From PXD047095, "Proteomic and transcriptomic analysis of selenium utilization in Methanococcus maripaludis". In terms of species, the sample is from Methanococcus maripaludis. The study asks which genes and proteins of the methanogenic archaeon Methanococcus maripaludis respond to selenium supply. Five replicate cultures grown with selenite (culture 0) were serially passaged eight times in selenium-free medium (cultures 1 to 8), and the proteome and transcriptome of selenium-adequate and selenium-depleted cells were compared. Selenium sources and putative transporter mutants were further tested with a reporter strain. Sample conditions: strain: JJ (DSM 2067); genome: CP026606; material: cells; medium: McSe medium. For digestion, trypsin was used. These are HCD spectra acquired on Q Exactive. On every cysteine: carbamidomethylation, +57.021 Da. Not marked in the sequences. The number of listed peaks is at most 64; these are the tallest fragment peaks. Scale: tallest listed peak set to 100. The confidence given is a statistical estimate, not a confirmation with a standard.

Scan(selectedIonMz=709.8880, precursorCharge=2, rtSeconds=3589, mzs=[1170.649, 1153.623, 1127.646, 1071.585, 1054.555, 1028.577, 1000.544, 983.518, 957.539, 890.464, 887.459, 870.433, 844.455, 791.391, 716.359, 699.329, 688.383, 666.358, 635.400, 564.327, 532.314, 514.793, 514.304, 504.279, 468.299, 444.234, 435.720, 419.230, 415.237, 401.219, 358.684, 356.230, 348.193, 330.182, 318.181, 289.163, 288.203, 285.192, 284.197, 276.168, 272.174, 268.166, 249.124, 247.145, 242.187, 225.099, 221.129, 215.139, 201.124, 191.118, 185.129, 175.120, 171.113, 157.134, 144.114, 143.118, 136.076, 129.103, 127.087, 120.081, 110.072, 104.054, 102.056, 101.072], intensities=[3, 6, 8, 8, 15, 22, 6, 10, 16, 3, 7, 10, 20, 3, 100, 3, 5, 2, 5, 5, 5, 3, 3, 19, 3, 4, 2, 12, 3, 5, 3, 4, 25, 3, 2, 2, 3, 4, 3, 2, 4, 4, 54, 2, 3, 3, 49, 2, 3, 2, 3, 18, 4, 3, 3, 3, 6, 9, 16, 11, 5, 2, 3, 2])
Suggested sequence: TFVALK[Carbamyl]PDTVER, 0.90
Chemical formula: C63H103N17O20 | Calculated monoisotopic mass: 1417.7565 Da | Share of listed intensity explained: 71% | Cleavages seen: 7 of 11
Ions assigned:
mz,ion
716.359,y6
249.124,b2
221.129,a2
348.193,b3
504.279,y4
175.120,y1
1054.555,y9-NH3
419.230,b4
120.081,imm F
983.518,y8-NH3
870.433,y7-NH3
1071.585,y9
887.459,y7
1000.544,y8
1153.623,y10-NH3
401.219,b4-H2O
532.314,b5
171.113,int. VA
356.230,int. ALK[Carbamyl]
285.192,int. LK[Carbamyl]
444.234,y7^2
185.129,int. AL
358.684,y6^2
699.329,y6-NH3
284.197,int. VAL
143.118,int. VA-CO
514.304,b5-H2O
201.124,int. TV
157.134,int. AL-CO
1170.649,y10
102.056,imm E
330.182,b3-H2O
318.181,int. FVA
435.720,y7-NH3^2
247.145,int. FV